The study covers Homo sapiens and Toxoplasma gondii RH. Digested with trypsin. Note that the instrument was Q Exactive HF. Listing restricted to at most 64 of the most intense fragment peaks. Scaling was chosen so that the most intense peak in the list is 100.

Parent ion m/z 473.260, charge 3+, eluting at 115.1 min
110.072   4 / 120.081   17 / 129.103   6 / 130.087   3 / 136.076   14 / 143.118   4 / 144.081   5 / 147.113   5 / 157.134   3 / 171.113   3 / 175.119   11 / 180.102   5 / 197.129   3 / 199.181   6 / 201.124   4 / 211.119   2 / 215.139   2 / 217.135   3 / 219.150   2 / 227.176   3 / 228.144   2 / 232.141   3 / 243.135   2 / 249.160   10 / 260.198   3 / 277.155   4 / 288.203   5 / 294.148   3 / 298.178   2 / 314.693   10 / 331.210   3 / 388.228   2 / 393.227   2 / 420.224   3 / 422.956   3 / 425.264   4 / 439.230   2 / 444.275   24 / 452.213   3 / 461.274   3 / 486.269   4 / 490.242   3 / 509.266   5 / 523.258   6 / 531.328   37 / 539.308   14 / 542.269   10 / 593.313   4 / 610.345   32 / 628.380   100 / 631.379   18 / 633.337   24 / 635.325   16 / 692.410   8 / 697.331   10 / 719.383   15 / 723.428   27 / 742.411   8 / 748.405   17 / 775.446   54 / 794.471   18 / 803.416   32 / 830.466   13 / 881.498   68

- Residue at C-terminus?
  Arginine (R).

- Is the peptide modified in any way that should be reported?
  Yes. Reportable: oxidation on M4.

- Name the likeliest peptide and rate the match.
    YLLM[+15.9949]SALANHLR [0.99]

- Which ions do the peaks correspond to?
  175.119 y1, 288.203 y2, 425.264 y3, 539.308 y4, 610.345 y5, 723.428 y6, 794.471 y7, 881.498 y8, 277.155 b2, 593.313 y5-NH3, 249.160 a2, 110.072 Imm-H, 136.076 Imm-Y

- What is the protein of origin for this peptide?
  CCR4-Not complex component, Not1 domain-containing protein, conserved (BN1205_084550, A0A0F7V4D2, Toxoplasma gondii), residues 2470 to 2481 (not unique: other genes encoding it, 1).

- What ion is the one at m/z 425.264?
  m/z 425.264, ion y3, the last 3 residues (HLR), charge 1+.

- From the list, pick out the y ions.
  y1, y2, y3, y4, y5, y6, y7 and y8.

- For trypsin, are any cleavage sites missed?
  None present.